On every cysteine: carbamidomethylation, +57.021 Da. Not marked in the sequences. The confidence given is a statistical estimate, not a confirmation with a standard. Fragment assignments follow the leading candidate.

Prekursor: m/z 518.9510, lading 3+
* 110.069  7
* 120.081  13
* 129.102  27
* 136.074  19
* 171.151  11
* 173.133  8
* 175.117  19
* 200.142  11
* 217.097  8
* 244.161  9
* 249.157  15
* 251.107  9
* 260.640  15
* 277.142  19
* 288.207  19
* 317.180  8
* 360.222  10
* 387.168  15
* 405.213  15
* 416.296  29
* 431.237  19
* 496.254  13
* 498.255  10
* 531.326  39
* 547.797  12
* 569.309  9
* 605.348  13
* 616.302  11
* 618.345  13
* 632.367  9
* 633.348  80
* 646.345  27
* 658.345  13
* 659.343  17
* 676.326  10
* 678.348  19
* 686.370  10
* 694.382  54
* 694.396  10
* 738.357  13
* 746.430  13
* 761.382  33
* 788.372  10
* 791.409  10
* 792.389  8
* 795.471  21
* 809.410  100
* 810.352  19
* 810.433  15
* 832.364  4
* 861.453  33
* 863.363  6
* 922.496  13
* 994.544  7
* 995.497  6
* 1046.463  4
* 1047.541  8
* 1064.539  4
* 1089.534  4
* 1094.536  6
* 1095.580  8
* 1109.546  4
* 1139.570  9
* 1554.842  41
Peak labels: {"110.069": "H immonium", "136.074": "Y immonium", "175.117": "y1+", "200.142": "y3-NH3++", "260.640": "b4++", "277.142": "b2-NH3+", "288.207": "y2+", "317.180": "b5++", "405.213": "y6++", "416.296": "y3+", "431.237": "b7++", "531.326": "y4+", "633.348": "b5+", "694.382": "y5+", "746.430": "b6+", "791.409": "y6-H2O+", "792.389": "y6-NH3+", "809.410": "y6+", "861.453": "b7+", "922.496": "y7+", "1139.570": "b9+", "1554.842": "prec+"}
Match: HRPELIDYDKLR
Reliability: 0.99
Mods: none
Precursor error: -0.2 ppm
Matched intensity: 54%
Cleavages seen: 8 of 11

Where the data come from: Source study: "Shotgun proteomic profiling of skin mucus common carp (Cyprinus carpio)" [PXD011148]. Species sampled: Cyprinus carpio. Sample details: material: skin mucus; treatment: Ichthyophthirius multifiliis exposure by cohabitation; time: 1 day post-exposure; group: exposed 1 day. The protein sample was treated with trypsin for digestion. These spectra were measured on TripleTOF 5600.